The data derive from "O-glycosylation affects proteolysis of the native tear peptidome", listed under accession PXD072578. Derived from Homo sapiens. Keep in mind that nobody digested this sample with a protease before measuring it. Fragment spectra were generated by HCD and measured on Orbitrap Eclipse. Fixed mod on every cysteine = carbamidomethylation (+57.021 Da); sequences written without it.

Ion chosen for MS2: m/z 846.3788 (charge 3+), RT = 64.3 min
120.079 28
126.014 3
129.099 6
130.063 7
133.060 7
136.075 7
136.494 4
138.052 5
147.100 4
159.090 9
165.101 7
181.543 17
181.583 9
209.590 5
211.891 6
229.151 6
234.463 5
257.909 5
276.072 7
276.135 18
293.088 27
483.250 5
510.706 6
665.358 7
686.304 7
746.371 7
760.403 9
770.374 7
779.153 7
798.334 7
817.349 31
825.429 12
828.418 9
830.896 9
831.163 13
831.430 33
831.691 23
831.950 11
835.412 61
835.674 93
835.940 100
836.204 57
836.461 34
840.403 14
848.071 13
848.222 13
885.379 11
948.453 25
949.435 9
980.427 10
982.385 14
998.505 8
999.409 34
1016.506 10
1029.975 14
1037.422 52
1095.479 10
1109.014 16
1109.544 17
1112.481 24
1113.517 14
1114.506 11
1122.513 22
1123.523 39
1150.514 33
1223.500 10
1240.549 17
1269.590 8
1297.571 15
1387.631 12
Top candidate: NAGDRSTDYGIFQINSRYWCN
Confidence: 99%
Calculated mass: 2536.1190 Da
Cleavages seen: 12 of 20
Taxon: Homo sapiens
Interpreted peaks: 120.079 Imm-F, 133.060 y(1)+, 136.075 Imm-Y, 159.090 Imm-W, 293.088 y(2)+, 510.706 b(10)-NH3++, 770.374 y(12)-H2O++, 798.334 y(5)+, 817.349 b(8)+, 885.379 y(6)+, 948.453 b(17)++, 982.385 y(7)-NH3+, 999.409 y(7)+, 1029.975 b(18)++, 1037.422 b(10)+, 1095.479 y(8)-NH3+, 1112.481 y(8)+, 1114.506 b(19)-NH3++, 1122.513 a(11)+, 1150.514 b(11)+, 1240.549 y(9)+, 1269.590 a(12)+, 1297.571 b(12)+, 1387.631 y(10)+